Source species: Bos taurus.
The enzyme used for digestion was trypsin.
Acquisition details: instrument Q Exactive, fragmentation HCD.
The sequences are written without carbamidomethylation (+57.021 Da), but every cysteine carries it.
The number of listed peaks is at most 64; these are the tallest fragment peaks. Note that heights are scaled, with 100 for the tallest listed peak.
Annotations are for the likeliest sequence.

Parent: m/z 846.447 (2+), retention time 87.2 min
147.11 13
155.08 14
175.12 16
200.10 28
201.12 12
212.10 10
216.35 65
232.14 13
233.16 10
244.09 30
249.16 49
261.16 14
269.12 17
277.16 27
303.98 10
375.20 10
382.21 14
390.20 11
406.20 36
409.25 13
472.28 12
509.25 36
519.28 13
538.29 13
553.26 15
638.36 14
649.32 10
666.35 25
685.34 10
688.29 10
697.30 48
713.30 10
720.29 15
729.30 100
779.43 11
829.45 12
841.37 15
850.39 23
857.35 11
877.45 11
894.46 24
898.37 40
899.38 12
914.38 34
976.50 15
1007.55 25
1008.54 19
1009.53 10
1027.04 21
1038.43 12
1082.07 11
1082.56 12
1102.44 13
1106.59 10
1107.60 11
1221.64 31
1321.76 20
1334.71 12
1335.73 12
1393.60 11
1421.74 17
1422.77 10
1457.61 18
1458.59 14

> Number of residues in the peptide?
16 residues.

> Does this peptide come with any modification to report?
None.

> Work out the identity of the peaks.
y1 +K (147.11), y3 +YV (409.25), y4 +E (538.29), y7 +QEV (894.46), y8 +I (1007.55), y9 +V (1106.59), y10 +D (1221.64), y11 +L (1334.71), y12 +S (1421.74), b3 +AGA (200.10), b8 (685.34), y7-NH3 (877.45), y9 iso1 (1107.60)

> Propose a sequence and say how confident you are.
AGAASLDVIQEVEYVK
Probability correct: 0.99
Probably co-isolated: YIELFLNSTPGGGSGMGGSGM[Oxidation]GGYGR/3 at m/z 846.72, with y1 (175.12), y2 (232.14), b2 (277.16), b3 (406.20), y5 (509.25), b4 (519.28), b5 (666.35), b6 (779.43), y9 (857.35), y10 (914.38), y12 (1102.44)